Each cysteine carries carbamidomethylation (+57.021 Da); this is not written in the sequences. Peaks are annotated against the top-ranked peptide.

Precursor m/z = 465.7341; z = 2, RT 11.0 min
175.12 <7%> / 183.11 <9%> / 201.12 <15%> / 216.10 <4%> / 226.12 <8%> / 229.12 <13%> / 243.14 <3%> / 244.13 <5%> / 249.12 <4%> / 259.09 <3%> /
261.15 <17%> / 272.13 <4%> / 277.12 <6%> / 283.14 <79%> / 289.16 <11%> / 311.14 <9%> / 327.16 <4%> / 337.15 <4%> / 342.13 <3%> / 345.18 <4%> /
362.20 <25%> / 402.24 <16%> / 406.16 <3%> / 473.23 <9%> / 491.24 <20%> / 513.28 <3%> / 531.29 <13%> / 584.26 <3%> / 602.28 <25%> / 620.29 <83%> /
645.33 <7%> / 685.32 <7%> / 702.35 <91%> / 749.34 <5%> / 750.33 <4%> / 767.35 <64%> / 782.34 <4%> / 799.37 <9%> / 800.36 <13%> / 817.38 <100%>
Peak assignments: [(175.12, "y1 +R"), (289.16, "y2 +N"), (402.24, "y3 +I"), (531.29, "y4 +E"), (645.33, "y5 +N"), (702.35, "y6 +G"), (817.38, "y7 +D"), (229.12, "b2 +ID"), (272.13, "y2-NH3"), (513.28, "y4-H2O"), (685.32, "y6-NH3"), (799.37, "y7-H2O"), (800.36, "y7-NH3"), (201.12, "a2")]
Best match: IDGNEINR
Match confidence: very strong
Competing matches: none
Elemental formula: C37H63N13O15; Matched intensity: 43%; Observed mass: 929.454 Da; Residues whose order the peaks leave open: none

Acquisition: The material is from Saccharomyces cerevisiae. The study asks which proteins, especially retromer cargoes, accumulate in the vacuole when the retromer subunit Vps35 is missing. Vacuoles were isolated from wild-type and vps35 deletion budding yeast grown to stationary phase and compared by label-free proteomics. Sample conditions: strain: BY4741; material: isolated vacuoles; genotype: vps35 deletion; time: stationary phase. The sample was digested using trypsin. Fragmentation: HCD; instrument: Orbitrap Eclipse.